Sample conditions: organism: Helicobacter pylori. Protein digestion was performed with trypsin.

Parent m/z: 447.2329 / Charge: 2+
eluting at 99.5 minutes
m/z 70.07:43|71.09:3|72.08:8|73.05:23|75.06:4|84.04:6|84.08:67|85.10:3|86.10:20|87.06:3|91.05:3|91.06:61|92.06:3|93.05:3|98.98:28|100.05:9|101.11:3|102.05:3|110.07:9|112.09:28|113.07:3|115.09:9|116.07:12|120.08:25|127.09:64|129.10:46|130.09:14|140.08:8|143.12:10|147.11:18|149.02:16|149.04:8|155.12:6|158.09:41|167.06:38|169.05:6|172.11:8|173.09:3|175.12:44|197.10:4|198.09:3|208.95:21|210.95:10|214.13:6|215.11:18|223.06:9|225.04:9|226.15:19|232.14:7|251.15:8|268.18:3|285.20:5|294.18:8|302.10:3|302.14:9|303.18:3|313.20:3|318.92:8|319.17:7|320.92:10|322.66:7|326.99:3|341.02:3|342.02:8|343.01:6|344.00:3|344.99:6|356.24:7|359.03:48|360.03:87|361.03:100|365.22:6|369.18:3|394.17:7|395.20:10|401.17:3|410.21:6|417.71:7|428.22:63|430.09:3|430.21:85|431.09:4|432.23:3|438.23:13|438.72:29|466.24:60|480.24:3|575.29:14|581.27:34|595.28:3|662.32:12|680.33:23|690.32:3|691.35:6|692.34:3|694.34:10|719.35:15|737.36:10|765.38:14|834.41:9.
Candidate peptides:
1) [Carbamidomethyl]-RVDFSGR | 70%
2) another sequence or form | 30%
Measured neutral mass: 892.451 Da
Fragment assignments: {"72.08": "immonium V", "112.09": "immonium R-NH3", "120.08": "immonium F", "158.09": "y1-NH3", "175.12": "y1", "214.13": "b1", "215.11": "y2-NH3", "232.14": "y2", "285.20": "a2", "302.14": "y3-NH3", "313.20": "b2", "319.17": "y3", "322.66": "b5-H2O^2", "410.21": "b3-H2O", "428.22": "b3", "438.23": "precursor-H2O^2", "438.72": "precursor-NH3^2", "466.24": "y4", "575.29": "b4", "581.27": "y5", "662.32": "b5", "680.33": "y6", "691.35": "a6", "719.35": "b6"}